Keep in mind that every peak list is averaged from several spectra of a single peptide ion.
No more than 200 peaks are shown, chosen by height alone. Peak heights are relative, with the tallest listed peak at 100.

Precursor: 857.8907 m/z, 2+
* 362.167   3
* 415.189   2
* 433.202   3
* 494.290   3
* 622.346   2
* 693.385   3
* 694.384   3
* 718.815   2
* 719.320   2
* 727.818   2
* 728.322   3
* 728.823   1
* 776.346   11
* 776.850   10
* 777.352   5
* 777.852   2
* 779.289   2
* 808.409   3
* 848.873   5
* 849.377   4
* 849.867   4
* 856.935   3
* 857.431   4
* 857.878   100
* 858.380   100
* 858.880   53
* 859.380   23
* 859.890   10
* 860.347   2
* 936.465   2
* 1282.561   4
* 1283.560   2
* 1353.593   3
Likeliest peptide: YPTAGC(+57.02)EQDAQSFLK
P(correct): 99%
Elemental formula: C74H111N19O26S
Monoisotopic mass: 1713.7668 Da
Intensity explained: 95%
Bond coverage: 9 of 14
Peaks accounted for: y4 (494.290), y5 (622.346), y6 (693.385), y7 (808.409), y8 (936.465), y11 (1282.561), y12 (1353.593), y13^2+ (727.818), y14^2+ (776.346), b3 (362.167), b4 (433.202), b7 (779.289), y13-H2O^2+ (718.815), b4-H2O (415.189), precursor-H2O^2+ (848.873), precursor^2+ (857.878), y6 iso1 (694.384), y13-H2O^2+ iso1 (719.320), y13^2+ iso1 (728.322), y13^2+ iso2 (728.823), y14^2+ iso1 (776.850), y14^2+ iso2 (777.352), y14^2+ iso3 (777.852), precursor-H2O^2+ iso1 (849.377), precursor-H2O^2+ iso2 (849.867), precursor^2+ iso1 (858.380), precursor^2+ iso2 (858.880), precursor^2+ iso3 (859.380), y11 iso1 (1283.560)

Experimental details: Species of origin: Zea mays. Fragment ions were generated by CID.